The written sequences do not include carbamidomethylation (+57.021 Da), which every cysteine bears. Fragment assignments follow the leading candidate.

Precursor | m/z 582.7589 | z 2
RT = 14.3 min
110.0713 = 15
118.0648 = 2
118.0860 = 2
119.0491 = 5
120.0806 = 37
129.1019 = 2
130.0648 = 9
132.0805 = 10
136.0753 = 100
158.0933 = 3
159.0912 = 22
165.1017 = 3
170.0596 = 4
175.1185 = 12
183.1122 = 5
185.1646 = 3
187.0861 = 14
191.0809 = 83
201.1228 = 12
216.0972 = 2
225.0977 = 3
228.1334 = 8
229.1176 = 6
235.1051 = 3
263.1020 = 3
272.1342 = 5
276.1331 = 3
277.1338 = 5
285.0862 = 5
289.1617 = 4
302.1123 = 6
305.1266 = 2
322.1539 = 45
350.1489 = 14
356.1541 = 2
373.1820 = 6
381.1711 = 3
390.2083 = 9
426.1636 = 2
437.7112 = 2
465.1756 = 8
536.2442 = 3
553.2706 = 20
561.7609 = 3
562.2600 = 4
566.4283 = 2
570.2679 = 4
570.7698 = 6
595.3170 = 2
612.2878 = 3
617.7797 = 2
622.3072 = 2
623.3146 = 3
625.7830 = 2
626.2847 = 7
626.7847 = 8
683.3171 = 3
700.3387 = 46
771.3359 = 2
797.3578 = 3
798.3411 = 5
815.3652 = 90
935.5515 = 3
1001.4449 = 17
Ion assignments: 120.0806: imm F, 136.0753: imm Y, 158.0933: y1-NH3, 159.0912: imm W, 175.1185: y1, 216.0972: int(TN), 235.1051: int(DF-CO), 263.1020: int(DF), 272.1342: y2-NH3, 289.1617: y2, 302.1123: int(WD), 322.1539: a2, 350.1489: b2, 373.1820: y3-NH3, 390.2083: y3, 426.1636: int(DFY), 465.1756: b3, 536.2442: y4-NH3, 553.2706: y4, 683.3171: y5-NH3, 700.3387: y5, 797.3578: y6-H2O, 798.3411: y6-NH3, 815.3652: y6, 1001.4449: y7
Peptide candidates:
  YWDFYTNR	99%
PTMs: none
Formula: C56H69N13O15
Calculated mass: 1163.5036 Da
Error: -0.3 ppm
Species: Homo sapiens
Measured neutral mass: 1163.503 Da
Stretches of unproven order: none

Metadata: The specimen is from Homo sapiens. Conditions of this sample: material: seminal plasma. Fragmentation method: HCD.